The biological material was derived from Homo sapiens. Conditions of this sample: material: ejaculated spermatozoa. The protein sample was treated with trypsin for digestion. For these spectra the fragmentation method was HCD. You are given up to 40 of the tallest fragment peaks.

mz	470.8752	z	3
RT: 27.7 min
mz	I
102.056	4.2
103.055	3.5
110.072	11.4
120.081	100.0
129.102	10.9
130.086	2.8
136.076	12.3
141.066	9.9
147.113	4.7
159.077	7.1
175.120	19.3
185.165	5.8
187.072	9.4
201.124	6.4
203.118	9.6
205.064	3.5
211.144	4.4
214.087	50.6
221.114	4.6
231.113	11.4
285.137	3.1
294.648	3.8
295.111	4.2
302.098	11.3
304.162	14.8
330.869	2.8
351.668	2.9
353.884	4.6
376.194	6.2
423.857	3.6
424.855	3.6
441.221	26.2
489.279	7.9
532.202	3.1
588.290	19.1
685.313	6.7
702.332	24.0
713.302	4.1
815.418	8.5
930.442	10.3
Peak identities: 175.120 y1 +R, 304.162 y2 +E, 441.221 y3 +H, 221.114 y3^2+, 588.290 y4 +F, 294.648 y4^2+, 702.332 y5 +N, 351.668 y5^2+, 815.418 y6 +L, 930.442 y7 +D, 295.111 b2 +FM(+15.99), 231.113 b2-64, 532.202 b5-64, 159.077 internal-GE-28, 187.072 internal-GE, 205.064 internal-M(+15.99)G, 285.137 internal-FH, 302.098 internal-GED, 102.056 imm E, 110.072 imm H, 120.081 imm F
Potential peptides:
#1 FM(+15.99)GEDLNFHER: confident
Modified residues: oxidation on M2
Chemical formula: C61H87N17O20S
Calculated monoisotopic mass: 1409.6034 Da
Bonds covered: 8 of 10
Taxon: Homo sapiens
Measured neutral mass: 1409.604 Da
Order not shown by the fragments: F1-M2, G3-E4